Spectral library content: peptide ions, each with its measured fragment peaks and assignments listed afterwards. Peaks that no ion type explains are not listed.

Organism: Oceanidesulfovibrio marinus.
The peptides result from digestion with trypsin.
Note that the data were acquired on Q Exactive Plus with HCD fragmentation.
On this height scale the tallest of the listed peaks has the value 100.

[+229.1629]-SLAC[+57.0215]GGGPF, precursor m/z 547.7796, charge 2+
add_peak(120.081, 23) = imm F
add_peak(133.043, 4) = imm C(cam)
add_peak(166.086, 3) = y1
add_peak(212.103, 5) = int(GGP)
add_peak(230.170, 61) = cleaved tag
add_peak(263.139, 100) = y2
add_peak(302.149, 2) = y3-H2O
add_peak(317.202, 6) = b1
add_peak(320.160, 9) = y3
add_peak(402.290, 3) = a2
add_peak(430.286, 11) = b2
add_peak(473.327, 5) = a3
add_peak(501.323, 16) = b3
add_peak(538.772, 3) = p-H2O 2+
add_peak(633.359, 5) = a4
add_peak(661.352, 10) = b4
add_peak(718.374, 9) = b5
add_peak(747.401, 4) = a6
add_peak(775.396, 22) = b6
add_peak(804.424, 10) = a7
add_peak(832.419, 47) = b7
Match probability: 99%

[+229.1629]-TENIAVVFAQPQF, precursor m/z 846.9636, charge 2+
add_peak(101.071, 4) = imm Q
add_peak(102.055, 3) = imm E
add_peak(120.081, 74) = imm F
add_peak(230.170, 11) = cleaved tag
add_peak(276.133, 16) = y2-H2O
add_peak(277.118, 13) = y2-NH3
add_peak(294.144, 15) = y2
add_peak(331.217, 6) = b1
add_peak(347.170, 4) = int(FAQ)
add_peak(373.187, 3) = y3-H2O
add_peak(374.170, 18) = y3-NH3
add_peak(391.197, 100) = y3
add_peak(501.246, 5) = y4-H2O
add_peak(574.302, 8) = b3
add_peak(659.388, 5) = a4
add_peak(687.387, 17) = b4
add_peak(758.423, 38) = b5
add_peak(857.492, 53) = b6
add_peak(956.560, 42) = b7
add_peak(1103.629, 17) = b8
add_peak(1174.667, 16) = b9
add_peak(1302.726, 12) = b10
Match probability: 99%

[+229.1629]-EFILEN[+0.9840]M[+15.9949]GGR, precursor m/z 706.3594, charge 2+
add_peak(112.087, 1) = imm R-NH3
add_peak(120.081, 6) = imm F
add_peak(158.092, 3) = y1-NH3
add_peak(175.119, 6) = y1
add_peak(230.170, 19) = cleaved tag
add_peak(272.135, 2) = y3-NH3
add_peak(289.161, 2) = y3
add_peak(331.217, 3) = a1
add_peak(359.212, 9) = b1
add_peak(372.198, 37) = y4-CH4SO
add_peak(436.197, 16) = y4
add_peak(478.285, 2) = a2
add_peak(487.225, 5) = y5-CH4SO
add_peak(506.281, 6) = b2
add_peak(551.223, 3) = y5
add_peak(591.370, 2) = a3
add_peak(619.366, 8) = b3
add_peak(674.359, 100) = p-CH4SO 2+
add_peak(697.346, 2) = p-H2O 2+
add_peak(729.354, 2) = y7-CH4SO
add_peak(732.450, 6) = b4
add_peak(833.495, 1) = a5
add_peak(861.492, 6) = b5
add_peak(948.524, 5) = a6
add_peak(976.518, 17) = b6
add_peak(989.503, 2) = y9-CH4SO
Match probability: 99%

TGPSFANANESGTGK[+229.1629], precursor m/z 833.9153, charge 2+
add_peak(120.081, 10) = imm F
add_peak(155.082, 8) = int(GP)
add_peak(157.097, 13) = int(PS-CO)
add_peak(159.077, 5) = b2
add_peak(167.081, 15) = int(PS-H2O)
add_peak(185.092, 16) = int(PS)
add_peak(224.103, 12) = int(GPS-H2O)
add_peak(230.170, 22) = cleaved tag
add_peak(238.119, 10) = b3-H2O
add_peak(242.113, 9) = int(GPS)
add_peak(256.129, 12) = b3
add_peak(314.149, 13) = int(PSF-H2O)
add_peak(315.167, 4) = a4
add_peak(325.151, 26) = b4-H2O
add_peak(332.159, 10) = int(PSF)
add_peak(333.156, 6) = int(FAN)
add_peak(343.161, 9) = b4
add_peak(376.275, 25) = y1
add_peak(389.180, 4) = int(GPSF)
add_peak(403.197, 9) = int(PSFA)
add_peak(433.297, 51) = y2
add_peak(462.234, 10) = a5
add_peak(472.218, 28) = b5-H2O
add_peak(490.229, 8) = b5
add_peak(517.240, 5) = int(PSFAN)
add_peak(533.271, 6) = a6
add_peak(534.345, 22) = y3
add_peak(543.257, 26) = b6-H2O
add_peak(561.266, 13) = b6
add_peak(588.278, 6) = int(PSFANA)
add_peak(591.366, 61) = y4
add_peak(657.301, 6) = b7-H2O
add_peak(658.282, 17) = b7-NH3
add_peak(678.398, 100) = y5
add_peak(728.338, 4) = b8-H2O
add_peak(729.324, 10) = b8-NH3
add_peak(754.881, 21) = y13 2+
add_peak(789.431, 13) = y6-H2O
add_peak(807.443, 39) = y6
add_peak(824.911, 7) = p-H2O 2+
add_peak(825.419, 11) = p-H2O 2+ iso1
add_peak(903.475, 5) = y7-H2O
add_peak(904.462, 12) = y7-NH3
add_peak(921.484, 83) = y7
add_peak(992.522, 54) = y8
add_peak(1089.539, 10) = y9-NH3
add_peak(1106.564, 63) = y9
add_peak(1160.579, 6) = y10-NH3
add_peak(1177.600, 49) = y10
add_peak(1324.663, 13) = y11
add_peak(1411.699, 5) = y12
Match probability: 99%

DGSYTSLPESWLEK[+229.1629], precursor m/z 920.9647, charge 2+
add_peak(136.075, 25) = imm Y
add_peak(145.060, 1) = a2
add_peak(159.091, 1) = imm W
add_peak(171.076, 2) = int(TS-H2O)
add_peak(173.055, 2) = b2
add_peak(189.086, 1) = int(TS)
add_peak(199.107, 2) = int(PE-CO)
add_peak(201.123, 1) = int(SL)
add_peak(211.144, 1) = int(LP)
add_peak(223.107, 2) = int(SY-CO)
add_peak(227.102, 4) = int(PE)
add_peak(230.170, 10) = cleaved tag
add_peak(232.092, 2) = a3
add_peak(237.123, 2) = int(YT-CO)
add_peak(242.077, 5) = b3-H2O
add_peak(247.107, 5) = int(YT-H2O)
add_peak(251.102, 2) = int(SY)
add_peak(260.087, 10) = b3
add_peak(265.118, 7) = int(YT)
add_peak(290.113, 3) = int(GSY-H2O)
add_peak(308.123, 2) = int(GSY)
add_peak(314.134, 4) = int(PES)
add_peak(334.139, 6) = int(SYT-H2O)
add_peak(352.149, 3) = int(SYT)
add_peak(376.275, 24) = y1
add_peak(395.155, 2) = a4
add_peak(403.161, 2) = int(ESW)
add_peak(405.139, 5) = b4-H2O
add_peak(409.172, 4) = int(GSYT)
add_peak(423.151, 2) = b4
add_peak(500.214, 1) = int(PESW)
add_peak(505.317, 18) = y2
add_peak(506.187, 6) = b5-H2O
add_peak(516.244, 1) = int(ESWL)
add_peak(524.198, 3) = b5
add_peak(550.301, 1) = y7-H2O 2+
add_peak(559.306, 8) = y7 2+
add_peak(593.219, 7) = b6-H2O
add_peak(611.229, 3) = b6
add_peak(615.850, 2) = y8 2+
add_peak(618.401, 17) = y3
add_peak(706.303, 8) = b7-H2O
add_peak(724.316, 2) = b7
add_peak(804.481, 8) = y4
add_peak(891.513, 12) = y5
add_peak(1020.555, 3) = y6
add_peak(1099.598, 3) = y7-H2O
add_peak(1117.608, 100) = y7
add_peak(1230.693, 6) = y8
add_peak(1317.724, 7) = y9
add_peak(1418.764, 3) = y10
Match probability: 99%